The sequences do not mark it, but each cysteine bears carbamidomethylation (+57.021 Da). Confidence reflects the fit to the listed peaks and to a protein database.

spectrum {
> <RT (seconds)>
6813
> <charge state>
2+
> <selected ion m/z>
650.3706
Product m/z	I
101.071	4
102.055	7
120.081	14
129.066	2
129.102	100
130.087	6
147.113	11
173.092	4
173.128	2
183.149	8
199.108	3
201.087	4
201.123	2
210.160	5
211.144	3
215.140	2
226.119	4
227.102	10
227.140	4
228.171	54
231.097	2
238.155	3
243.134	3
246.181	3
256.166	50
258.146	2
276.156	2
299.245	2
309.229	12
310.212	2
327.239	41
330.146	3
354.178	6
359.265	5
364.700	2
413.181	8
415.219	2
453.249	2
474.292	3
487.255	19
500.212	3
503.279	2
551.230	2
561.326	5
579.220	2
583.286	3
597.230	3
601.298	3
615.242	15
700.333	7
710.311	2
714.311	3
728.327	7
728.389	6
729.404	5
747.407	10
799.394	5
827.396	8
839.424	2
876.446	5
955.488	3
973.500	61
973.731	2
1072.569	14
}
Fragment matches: 147.113 [y1 +K]; 246.181 [y2 +V]; 359.265 [y3 +L]; 474.292 [y4 +D]; 561.326 [y5 +S]; 747.407 [y6 +W]; 876.446 [y7 +E]; 973.500 [y8 +P]; 487.255 [y8^2]; 1072.569 [y9 +V]; 228.171 [b2 +VK]; 327.239 [b3 +V]; 129.102 [y1-H2O]; 130.087 [y1-NH3]; 955.488 [y8-H2O]; 210.160 [b2-H2O]; 211.144 [b2-NH3]; 309.229 [b3-H2O]; 310.212 [b3-NH3]; 299.245 [a3]; 199.108 [int(PE-CO)]; 227.102 [int(PE)]; 413.181 [int(PEW)]; 415.219 [int(SDLV)]; 500.212 [int(PEWS)]; 615.242 [int(PEWSD)]; 728.327 [int(PEWSDL)]; 102.055 [imm(E)]
Best match: VKVPEWSDLVK
Probability: 0.99
Also possible: -
Molecular formula: C61H98N14O17
Calculated mass: 1298.7234 Da
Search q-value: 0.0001
Protein: Small ribosomal subunit protein eS19 (rps-19, O18650)
Organism: Caenorhabditis elegans
Observed mass: 1298.727 Da
Order not fixed by the main ion series: V1-K2

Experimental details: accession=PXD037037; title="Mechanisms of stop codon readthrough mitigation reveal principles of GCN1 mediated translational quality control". The study covers Caenorhabditis elegans and Homo sapiens. The protease used was trypsin. Peptides were fragmented with HCD and the spectra were recorded on Q Exactive HF.